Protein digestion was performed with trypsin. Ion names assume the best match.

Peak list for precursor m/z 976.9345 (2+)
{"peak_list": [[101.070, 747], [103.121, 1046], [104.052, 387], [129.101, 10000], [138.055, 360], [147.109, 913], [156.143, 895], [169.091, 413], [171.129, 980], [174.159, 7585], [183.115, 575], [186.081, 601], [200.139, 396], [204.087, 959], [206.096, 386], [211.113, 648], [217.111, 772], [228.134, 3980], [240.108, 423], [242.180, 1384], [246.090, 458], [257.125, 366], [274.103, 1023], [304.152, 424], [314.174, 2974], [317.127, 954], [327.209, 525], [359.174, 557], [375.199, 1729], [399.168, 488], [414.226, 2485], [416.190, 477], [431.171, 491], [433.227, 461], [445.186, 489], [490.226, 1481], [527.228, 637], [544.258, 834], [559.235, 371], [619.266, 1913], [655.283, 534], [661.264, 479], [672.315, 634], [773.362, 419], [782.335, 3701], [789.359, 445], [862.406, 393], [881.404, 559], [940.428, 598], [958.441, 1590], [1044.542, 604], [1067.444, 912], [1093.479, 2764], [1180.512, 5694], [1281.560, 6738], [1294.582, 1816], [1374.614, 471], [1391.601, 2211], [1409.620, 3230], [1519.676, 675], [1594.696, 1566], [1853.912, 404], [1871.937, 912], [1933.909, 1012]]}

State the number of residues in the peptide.
Length: 17 residues.

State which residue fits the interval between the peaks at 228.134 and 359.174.
Spacing 131.040 -> methionine (M), residue mass 131.040.

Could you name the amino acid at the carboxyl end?
Arginine (R).

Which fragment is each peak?
375.199 = y3 +AER; 490.226 = y4 +D; 619.266 = y5 +E; 782.335 = y6 +Y; 881.404 = y7 +V; 1093.479 = y9 +DP; 1180.512 = y10 +S; 1281.560 = y11 +T; 1409.620 = y12 +Q; 1594.696 = y14 +GQ; 228.134 = b2 +LN; 359.174 = b3 +M; 416.190 = b4 +G; 544.258 = b5 +Q; 672.315 = b6 +Q; 773.362 = b7 +T; 1391.601 = y12-H2O; 1519.676 = y13-H2O; 399.168 = b4-NH3; 527.228 = b5-NH3; 655.283 = b6-NH3; 200.139 = a2; 246.090 = internal NM; 257.125 = internal QQ; 317.127 = internal MGQ; 431.171 = internal NMGQ; 445.186 = internal MGQQ; 101.070 = imm. Q; 104.052 = imm. M

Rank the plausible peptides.
LNMGQQTSDPVYEDAER
Estimated confidence: 99%

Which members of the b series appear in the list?
b2, b3, b4, b5, b6 and b7.

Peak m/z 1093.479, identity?
The ion at m/z 1093.479 is y9, corresponding to the last 9 residues (DPVYEDAER), charge 1+.

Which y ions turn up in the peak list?
y3, y4, y5, y6, y7, y9, y10, y11, y12 and y14.